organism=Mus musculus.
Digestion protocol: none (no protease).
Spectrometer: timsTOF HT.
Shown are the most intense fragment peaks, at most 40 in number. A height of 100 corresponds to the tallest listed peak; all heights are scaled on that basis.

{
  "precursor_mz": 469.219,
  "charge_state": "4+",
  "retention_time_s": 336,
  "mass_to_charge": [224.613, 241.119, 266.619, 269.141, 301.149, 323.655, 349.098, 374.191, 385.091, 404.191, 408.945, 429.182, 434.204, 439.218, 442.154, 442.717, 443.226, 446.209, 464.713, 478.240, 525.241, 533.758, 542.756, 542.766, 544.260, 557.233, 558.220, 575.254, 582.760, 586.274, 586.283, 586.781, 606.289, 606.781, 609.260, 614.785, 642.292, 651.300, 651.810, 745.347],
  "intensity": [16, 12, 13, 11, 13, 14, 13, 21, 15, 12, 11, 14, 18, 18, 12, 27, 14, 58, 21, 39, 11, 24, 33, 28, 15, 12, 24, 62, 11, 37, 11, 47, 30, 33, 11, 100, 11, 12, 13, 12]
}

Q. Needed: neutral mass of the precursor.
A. The neutral mass is 1872.847 Da, from (m/z − 1.00728) × 4.

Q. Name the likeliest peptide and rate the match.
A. KMADEAGSEAHREGETR (very high)

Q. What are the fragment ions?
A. 614.785 -> y(11)^2, 575.254 -> b(5), 446.209 -> b(4), 586.781 -> y(10)^2 isotope, 478.240 -> y(8)^2, 586.274 -> y(10)^2, 542.756 -> y(9)^2, 442.717 -> y(7)^2, 558.220 -> b(5)-NH3, 533.758 -> y(9)-H2O^2, 464.713 -> parent-H2O^4, 374.191 -> y(6)^2, 434.204 -> y(7)-NH3^2, 429.182 -> b(4)-NH3, 557.233 -> b(5)-H2O, 642.292 -> b(12)^2

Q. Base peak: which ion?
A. m/z: 614.785 | Ion: y(11)^2 | Description: the last 11 residues (GSEAHREGETR), charge 2+

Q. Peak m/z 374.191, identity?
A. The ion observed at m/z 374.191 is y(6)^2. It represents the last 6 residues (REGETR), charge 2+.